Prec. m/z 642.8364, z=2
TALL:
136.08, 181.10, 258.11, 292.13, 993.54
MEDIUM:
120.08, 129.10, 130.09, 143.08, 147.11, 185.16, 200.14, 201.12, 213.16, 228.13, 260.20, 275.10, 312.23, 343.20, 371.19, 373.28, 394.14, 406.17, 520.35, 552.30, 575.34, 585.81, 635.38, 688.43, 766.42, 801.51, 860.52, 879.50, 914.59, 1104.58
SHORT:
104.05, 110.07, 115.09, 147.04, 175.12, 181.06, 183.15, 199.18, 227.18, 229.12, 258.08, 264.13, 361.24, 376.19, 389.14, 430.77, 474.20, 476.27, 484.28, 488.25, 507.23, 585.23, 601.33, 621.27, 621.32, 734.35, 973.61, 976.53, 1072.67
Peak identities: [(147.11, "y1 +K"), (260.20, "y2 +L"), (373.28, "y3 +I"), (520.35, "y4 +F"), (635.38, "y5 +D"), (766.42, "y6 +M"), (879.50, "y7 +I"), (993.54, "y8 +N"), (292.13, "b2 +YQ"), (406.17, "b3 +N"), (129.10, "y1-H2O"), (130.09, "y1-NH3"), (1104.58, "y9-NH3"), (552.30, "y9-H2O^2"), (275.10, "b2-NH3"), (389.14, "b3-NH3"), (264.13, "a2"), (199.18, "int. IL-CO"), (200.14, "int. NI-CO"), (227.18, "int. IL"), (228.13, "int. NI"), (376.19, "int. DFI"), (394.14, "int. MDF"), (507.23, "int. IMDF"), (104.05, "imm. M"), (120.08, "imm. F"), (136.08, "imm. Y")]
Interpretation: YQNIMDFILK
Match probability: 0.99
Modified residues: none | Matched intensity: 52% | Bonds covered: 8 of 9 | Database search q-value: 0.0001 | Precursor neutral mass: 1283.658 Da
Apparently also in the isolation window: AADIILLVDTIK/2 at m/z 642.89, with b2 143.08, b3 258.11, y3 361.24, b4 371.19, y4 476.27, b5 484.28, y5 575.34, y6 688.43, y7 801.51, y8 914.59

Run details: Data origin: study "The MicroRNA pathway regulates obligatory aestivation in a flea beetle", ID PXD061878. Organism: Psylliodes chrysocephalus. Recorded for this sample: material: whole body, adult females (pool of 4). Digestion enzyme: trypsin. The spectra come from Q Exactive, and fragmentation was by HCD.